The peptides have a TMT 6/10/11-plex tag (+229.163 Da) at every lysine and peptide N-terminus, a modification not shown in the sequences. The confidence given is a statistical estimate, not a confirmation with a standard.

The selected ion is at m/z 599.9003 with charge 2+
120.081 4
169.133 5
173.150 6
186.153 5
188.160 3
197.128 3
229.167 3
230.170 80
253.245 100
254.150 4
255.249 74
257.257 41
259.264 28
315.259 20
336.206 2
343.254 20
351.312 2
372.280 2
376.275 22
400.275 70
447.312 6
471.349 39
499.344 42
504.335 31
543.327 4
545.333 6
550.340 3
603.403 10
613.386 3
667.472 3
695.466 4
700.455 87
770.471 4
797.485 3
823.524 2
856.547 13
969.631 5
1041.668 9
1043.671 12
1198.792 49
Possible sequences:
1. IGVPVGAK 99%
Molecular formula: C50[13C]8H101N11[15N]2O13
Cleavages seen: 7 of 7
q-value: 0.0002
Observed mass: 1197.786 Da
Residues whose order the peaks leave open: none
Fragment ions:
700.455	y5
230.170	whole tag
400.275	b2
1198.792	parent
499.344	b3
471.349	a3
504.335	y3
376.275	y1
315.259	a1
343.254	b1
856.547	y7
603.403	y4
447.312	y2
169.133	int. VP-28
695.466	b5
254.150	int. GVP
667.472	a5
197.128	int. VP
823.524	b7
372.280	a2

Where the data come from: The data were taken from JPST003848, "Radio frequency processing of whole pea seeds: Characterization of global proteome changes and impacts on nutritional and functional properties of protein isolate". The sample is from Lathyrus oleraceus subsp. oleraceus. Recorded for this sample: material: seed protein isolate. Protease: trypsin. The spectra were recorded on Q Exactive.